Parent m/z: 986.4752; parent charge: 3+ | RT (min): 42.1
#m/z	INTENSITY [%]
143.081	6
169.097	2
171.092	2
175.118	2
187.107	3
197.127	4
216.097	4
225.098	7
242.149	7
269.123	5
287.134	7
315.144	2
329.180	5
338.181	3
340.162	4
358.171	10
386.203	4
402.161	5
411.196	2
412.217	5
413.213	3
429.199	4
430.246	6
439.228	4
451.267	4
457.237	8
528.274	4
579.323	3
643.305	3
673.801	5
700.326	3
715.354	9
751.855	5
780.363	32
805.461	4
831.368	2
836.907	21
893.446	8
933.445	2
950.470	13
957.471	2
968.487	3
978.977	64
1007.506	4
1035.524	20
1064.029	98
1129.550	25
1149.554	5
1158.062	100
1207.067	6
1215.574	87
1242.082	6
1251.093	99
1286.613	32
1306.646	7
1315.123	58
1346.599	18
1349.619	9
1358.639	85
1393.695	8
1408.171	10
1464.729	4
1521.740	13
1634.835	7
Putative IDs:
1) AAVSGAADGMGLGNILGRPGTGGMMPGMPGTR (prob. 99%)
Elemental formula: C121H205N39O39S4; Calculated monoisotopic mass: 2956.4140 Da; Precursor error: -3.4 ppm; Explained intensity: 87%; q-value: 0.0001; Precursor neutral mass: 2956.404 Da; Order not shown by the fragments: P19-M25, P26-T31
Labelled peaks: 143.08 b2+, 169.10 internal VS-H2O, 175.12 y1+, 187.11 internal VS, 216.10 internal SGA, 242.15 b3+, 287.13 internal SGAA, 329.18 b4+, 386.20 b5+, 413.21 y4-NH3+, 439.23 b6-H2O+, 457.24 b6+, 528.27 b7+, 643.31 b8+, 673.80 y14++, 700.33 b9+, 715.35 y7+, 751.86 y15++, 780.36 y16++, 831.37 b10+, 836.91 y17++, 893.45 y18++, 950.47 y19++, 978.98 y20++, 1035.52 y21++, 1064.03 y22++, 1129.55 y23++, 1149.55 y24-NH3++, 1158.06 y24++, 1207.07 y25-NH3++, 1215.57 y25++, 1242.08 y26-H2O++, 1251.09 y26++, 1286.61 y27++, 1315.12 y28++, 1346.60 y14+, 1358.64 y29++, 1408.17 y30++

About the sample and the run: The sample was obtained from Arabidopsis thaliana. The study asks how the disordered TPLATE complex subunits AtEH1 and AtEH2 drive biomolecular condensation during clathrin-mediated endocytosis in plants. Proximity labelling with AtEH1 fused to TurboID in Arabidopsis cell suspension cultures identified proximal proteins, compared against a large set of TurboID experiments with unrelated baits. Conditions of this sample: strain: PSB-D; material: cell suspension culture. The protease here was trypsin. Spectra were acquired on Q Exactive.